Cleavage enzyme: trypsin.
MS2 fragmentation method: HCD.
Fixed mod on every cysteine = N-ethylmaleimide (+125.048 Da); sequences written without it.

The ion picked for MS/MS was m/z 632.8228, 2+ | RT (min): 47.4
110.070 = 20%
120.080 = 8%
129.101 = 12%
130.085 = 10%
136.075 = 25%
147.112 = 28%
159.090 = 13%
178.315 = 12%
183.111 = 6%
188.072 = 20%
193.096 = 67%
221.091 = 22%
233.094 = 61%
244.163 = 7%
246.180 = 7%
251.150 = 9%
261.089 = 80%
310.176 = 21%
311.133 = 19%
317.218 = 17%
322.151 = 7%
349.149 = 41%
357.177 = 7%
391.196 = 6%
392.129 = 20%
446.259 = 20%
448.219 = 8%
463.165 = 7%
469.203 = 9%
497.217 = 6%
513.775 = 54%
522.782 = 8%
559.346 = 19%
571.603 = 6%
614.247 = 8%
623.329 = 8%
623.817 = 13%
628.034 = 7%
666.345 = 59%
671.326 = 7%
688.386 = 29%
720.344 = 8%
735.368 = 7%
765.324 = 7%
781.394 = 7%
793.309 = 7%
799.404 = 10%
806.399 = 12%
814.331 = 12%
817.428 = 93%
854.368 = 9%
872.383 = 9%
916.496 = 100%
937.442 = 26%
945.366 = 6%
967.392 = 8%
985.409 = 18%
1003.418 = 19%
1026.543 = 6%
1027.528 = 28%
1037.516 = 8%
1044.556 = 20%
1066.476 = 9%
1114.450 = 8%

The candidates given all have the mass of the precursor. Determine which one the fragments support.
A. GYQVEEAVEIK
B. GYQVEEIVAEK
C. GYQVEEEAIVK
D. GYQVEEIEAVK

D (GYQVEEIEAVK).

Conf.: 0.99
Peaks accounted for:
ion	m/z
y1-H2O	129.101
y1-NH3	130.085
imm. Y	136.075
y1	147.112
a2	193.096
b2	221.091
y2	246.180
y3	317.218
b3	349.149
QVE internal	357.177
YQV internal	391.196
y4	446.259
b4	448.219
y9-H2O(2+)	513.775
y9(2+)	522.782
y5	559.346
precursor-H2O(2+)	623.817
y6	688.386
y7	817.428
y8	916.496
y9-H2O	1026.543
y9-NH3	1027.528
y9	1044.556